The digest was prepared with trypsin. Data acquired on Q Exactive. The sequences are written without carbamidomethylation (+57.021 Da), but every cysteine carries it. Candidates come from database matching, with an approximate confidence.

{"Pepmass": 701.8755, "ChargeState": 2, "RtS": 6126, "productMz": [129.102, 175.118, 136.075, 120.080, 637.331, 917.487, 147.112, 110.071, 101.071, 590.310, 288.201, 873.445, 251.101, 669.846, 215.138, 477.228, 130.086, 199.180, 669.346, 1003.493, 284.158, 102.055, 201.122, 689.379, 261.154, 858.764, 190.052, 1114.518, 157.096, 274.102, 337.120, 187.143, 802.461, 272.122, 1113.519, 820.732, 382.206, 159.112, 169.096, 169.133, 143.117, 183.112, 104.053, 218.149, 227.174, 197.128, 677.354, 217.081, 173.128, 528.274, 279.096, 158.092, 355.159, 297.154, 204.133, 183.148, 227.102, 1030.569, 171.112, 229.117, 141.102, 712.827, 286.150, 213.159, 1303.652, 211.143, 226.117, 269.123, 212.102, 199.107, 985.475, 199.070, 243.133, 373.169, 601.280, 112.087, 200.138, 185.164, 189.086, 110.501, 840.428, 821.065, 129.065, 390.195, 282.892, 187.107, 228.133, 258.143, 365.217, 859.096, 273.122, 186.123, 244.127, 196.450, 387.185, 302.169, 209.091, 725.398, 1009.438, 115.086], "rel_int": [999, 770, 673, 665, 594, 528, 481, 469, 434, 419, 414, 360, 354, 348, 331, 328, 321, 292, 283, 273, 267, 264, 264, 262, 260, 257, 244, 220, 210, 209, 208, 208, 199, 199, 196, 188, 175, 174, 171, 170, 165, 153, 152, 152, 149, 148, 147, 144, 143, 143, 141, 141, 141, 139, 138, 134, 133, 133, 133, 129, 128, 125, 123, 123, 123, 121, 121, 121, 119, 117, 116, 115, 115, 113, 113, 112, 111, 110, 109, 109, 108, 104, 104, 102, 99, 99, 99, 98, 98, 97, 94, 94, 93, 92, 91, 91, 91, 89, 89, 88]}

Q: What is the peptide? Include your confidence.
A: VGDTLDLVLSENK (prob. 99%)

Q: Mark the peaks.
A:
147.112: y1
261.154: y2
390.195: y3
477.228: y4
590.310: y5
689.379: y6
802.461: y7
917.487: y8
1030.569: y9
157.096: b2
272.122: b3
373.169: b4
601.280: b6
130.086: y1-NH3
355.159: b4-H2O
129.102: a2
244.127: a3
274.102: int. GDT
387.185: int. GDTL
102.055: E immonium

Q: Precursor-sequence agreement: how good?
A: Compared with the calculated m/z (701.8748), the error amounts to +0.9 ppm.

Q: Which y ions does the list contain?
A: y1, y2, y3, y4, y5, y6, y7, y8 and y9.

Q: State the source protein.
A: Mitochondrial transcription rescue factor 1 (MTRES1, A0A671XM09), residues 186 to 198.